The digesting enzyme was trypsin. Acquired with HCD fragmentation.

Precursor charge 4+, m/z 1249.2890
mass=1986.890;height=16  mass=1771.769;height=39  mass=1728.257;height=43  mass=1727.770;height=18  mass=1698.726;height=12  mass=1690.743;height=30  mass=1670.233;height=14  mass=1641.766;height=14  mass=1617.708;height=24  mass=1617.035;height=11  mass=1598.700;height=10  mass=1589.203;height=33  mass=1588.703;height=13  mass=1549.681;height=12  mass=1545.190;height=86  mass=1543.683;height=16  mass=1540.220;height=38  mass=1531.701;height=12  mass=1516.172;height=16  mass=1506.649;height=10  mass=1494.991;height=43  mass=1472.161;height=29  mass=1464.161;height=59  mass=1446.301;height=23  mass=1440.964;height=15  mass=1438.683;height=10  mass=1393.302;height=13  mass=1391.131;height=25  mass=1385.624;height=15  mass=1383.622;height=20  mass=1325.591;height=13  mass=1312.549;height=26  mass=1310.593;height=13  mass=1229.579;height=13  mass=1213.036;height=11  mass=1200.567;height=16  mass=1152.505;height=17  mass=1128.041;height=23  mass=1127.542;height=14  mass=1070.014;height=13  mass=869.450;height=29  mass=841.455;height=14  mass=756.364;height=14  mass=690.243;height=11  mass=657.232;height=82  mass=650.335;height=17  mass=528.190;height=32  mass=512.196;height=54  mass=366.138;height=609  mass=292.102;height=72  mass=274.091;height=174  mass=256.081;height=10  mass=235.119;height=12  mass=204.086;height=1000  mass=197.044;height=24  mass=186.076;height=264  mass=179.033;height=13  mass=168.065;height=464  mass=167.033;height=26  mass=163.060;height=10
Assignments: none made
Candidate peptides: unknown